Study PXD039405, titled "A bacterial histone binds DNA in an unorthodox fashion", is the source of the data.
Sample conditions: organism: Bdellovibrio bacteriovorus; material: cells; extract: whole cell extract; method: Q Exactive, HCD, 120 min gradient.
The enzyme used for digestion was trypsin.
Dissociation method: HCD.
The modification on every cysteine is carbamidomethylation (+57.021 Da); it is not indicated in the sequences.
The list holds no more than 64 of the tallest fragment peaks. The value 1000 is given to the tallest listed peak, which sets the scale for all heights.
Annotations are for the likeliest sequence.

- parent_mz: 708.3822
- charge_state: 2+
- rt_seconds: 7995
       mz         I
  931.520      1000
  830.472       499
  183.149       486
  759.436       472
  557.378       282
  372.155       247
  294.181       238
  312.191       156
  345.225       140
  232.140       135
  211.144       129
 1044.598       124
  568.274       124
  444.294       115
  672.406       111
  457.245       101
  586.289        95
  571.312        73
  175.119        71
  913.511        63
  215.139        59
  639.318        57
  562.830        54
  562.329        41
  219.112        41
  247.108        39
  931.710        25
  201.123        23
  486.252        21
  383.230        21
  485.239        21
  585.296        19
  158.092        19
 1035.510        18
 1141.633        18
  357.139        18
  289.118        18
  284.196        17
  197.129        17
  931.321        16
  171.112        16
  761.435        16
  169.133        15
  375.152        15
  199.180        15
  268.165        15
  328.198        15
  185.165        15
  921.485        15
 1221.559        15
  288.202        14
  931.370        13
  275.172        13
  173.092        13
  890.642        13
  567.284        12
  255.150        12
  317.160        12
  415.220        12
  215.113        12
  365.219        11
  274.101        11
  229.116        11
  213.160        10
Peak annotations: y1-NH3+ = 158.092; IG internal = 171.112; TA internal = 173.092; y1+ = 175.119; PI-CO internal = 183.149; IV-CO internal = 185.165; IT-H2O internal = 197.129; DI-CO internal = 201.123; PI internal = 211.144; IV internal = 213.160; y2-NH3+ = 215.113; IT internal = 215.139; DI internal = 229.116; y2+ = 232.140; a2+ = 247.108; ASD internal = 274.101; PIT-H2O internal = 294.181; PIT internal = 312.191; y3-NH3+ = 328.198; y3+ = 345.225; b3+ = 372.155; TASD internal = 375.152; PITA internal = 383.230; SDIV internal = 415.220; y4+ = 444.294; a4+ = 457.245; b4+ = 485.239; y5+ = 557.378; y11-H2O++ = 562.329; y11-H2O++ isotope = 562.830; b5-H2O+ = 568.274; b5+ = 586.289; b6-H2O+ = 639.318; y6+ = 672.406; y7+ = 759.436; y8+ = 830.472; y9-H2O+ = 913.511; y9+ = 931.520; y10+ = 1044.598
Proposed peptide: (pyro)-QYPITASDIVIGR
Certainty: confident
Formula: C64H102N16O20 | Theoretical neutral mass: 1414.7456 Da | Backbone bonds with an ion: 10 of 12 | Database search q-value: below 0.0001 | Protein match: diguanylate cyclase (B9G79_14755, A0A1Z3NB86) | Protein positions: 49-61 | Taxon: Bdellovibrio bacteriovorus | Measured neutral mass: 1414.750 Da